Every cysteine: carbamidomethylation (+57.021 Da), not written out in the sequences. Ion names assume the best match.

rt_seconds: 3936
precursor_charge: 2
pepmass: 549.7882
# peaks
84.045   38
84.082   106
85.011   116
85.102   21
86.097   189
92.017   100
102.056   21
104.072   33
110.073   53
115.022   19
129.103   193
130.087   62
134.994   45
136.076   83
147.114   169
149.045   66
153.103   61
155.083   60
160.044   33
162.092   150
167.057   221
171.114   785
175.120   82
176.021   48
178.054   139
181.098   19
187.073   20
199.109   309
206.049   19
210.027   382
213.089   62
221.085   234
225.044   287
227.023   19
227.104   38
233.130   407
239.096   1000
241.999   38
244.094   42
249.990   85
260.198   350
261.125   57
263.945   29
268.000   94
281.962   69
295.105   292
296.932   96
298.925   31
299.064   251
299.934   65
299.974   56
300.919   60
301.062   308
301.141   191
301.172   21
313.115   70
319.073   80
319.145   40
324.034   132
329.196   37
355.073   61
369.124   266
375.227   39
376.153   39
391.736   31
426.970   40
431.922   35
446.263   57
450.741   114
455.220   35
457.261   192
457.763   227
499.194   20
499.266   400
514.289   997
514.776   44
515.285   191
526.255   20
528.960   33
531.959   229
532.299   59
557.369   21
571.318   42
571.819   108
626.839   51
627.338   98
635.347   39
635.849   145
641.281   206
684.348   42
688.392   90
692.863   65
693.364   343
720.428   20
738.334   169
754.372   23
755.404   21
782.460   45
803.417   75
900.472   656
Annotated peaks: Imm-E-18 (84.045), Imm-K-17 (84.082), Imm-L/I (86.097), Imm-E (102.056), y1-18 (129.103), y1-17 (130.087), y1 (147.114), a2 (171.114), b2-18 (181.098), b2 (199.109), y2 (260.198), y3 (375.227), y4 (446.263), y8^2 (450.741), y9^2 (499.266), PDLEA internal (526.255), PDLEAD internal (641.281), y6 (688.392), y7 (803.417), y8 (900.472)
Potential peptides:
1. TPPDLEADIK	0.99
Modifications: none; Formula: C48H79N11O18; Calculated monoisotopic mass: 1097.5605 Da; Precursor mass error: +1.3 ppm; Share of listed intensity explained: 29%; Bonds covered: 8 of 9

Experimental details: Digested with trypsin. Spectra from Q Exactive.